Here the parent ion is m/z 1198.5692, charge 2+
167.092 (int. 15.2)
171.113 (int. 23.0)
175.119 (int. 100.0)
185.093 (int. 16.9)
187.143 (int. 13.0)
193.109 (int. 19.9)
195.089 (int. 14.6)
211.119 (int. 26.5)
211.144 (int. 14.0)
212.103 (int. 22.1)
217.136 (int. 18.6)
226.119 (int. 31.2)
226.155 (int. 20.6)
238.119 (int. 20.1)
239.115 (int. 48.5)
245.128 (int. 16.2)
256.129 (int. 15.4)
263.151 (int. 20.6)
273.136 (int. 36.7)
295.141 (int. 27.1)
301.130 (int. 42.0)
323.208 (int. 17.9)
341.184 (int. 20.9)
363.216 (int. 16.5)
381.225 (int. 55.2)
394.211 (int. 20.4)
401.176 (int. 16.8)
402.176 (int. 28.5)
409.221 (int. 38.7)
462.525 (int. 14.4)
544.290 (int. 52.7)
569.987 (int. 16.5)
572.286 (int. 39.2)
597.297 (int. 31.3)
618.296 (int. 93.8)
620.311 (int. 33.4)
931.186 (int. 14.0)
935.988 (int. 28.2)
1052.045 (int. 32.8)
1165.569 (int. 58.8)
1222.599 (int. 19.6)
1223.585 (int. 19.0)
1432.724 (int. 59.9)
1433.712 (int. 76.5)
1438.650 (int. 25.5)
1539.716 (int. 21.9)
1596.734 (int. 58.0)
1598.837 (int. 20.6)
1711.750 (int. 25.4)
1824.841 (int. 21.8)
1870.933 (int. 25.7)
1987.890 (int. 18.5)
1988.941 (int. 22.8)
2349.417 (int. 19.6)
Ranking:
#1 GITHYLDGTSADFATLDQWER	confident, 99%
Formula: C106H154N28O36 | Theoretical neutral mass: 2395.1081 Da | Explained intensity: 41% | Bonds covered: 10 of 20 | Species: Chlamydomonas reinhardtii | Measured neutral mass: 2395.124 Da | Order not fixed by the main ion series: G1-I2, T3-H4, S10-D12, F13-D17, Q18-E20
Labelled peaks: y1 at 175.119, y4 at 618.296, y9 at 1165.569, y12 at 1438.650, y13 at 1539.716, y14 at 1596.734, y15 at 1711.750, y16 at 1824.841, y17 at 1987.890, b2 at 171.113, b4 at 409.221, b5 at 572.286, a4 at 381.225, a5 at 544.290, THY internal at 402.176

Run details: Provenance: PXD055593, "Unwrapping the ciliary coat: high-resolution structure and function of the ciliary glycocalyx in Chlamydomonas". Sample from Chlamydomonas reinhardtii. Sample conditions: strain: M32; genotype: wild type; material: isolated cilia. Enzymatic digestion was performed using trypsin. Mass spectrometer: Q Exactive HF. Fragmentation method: HCD.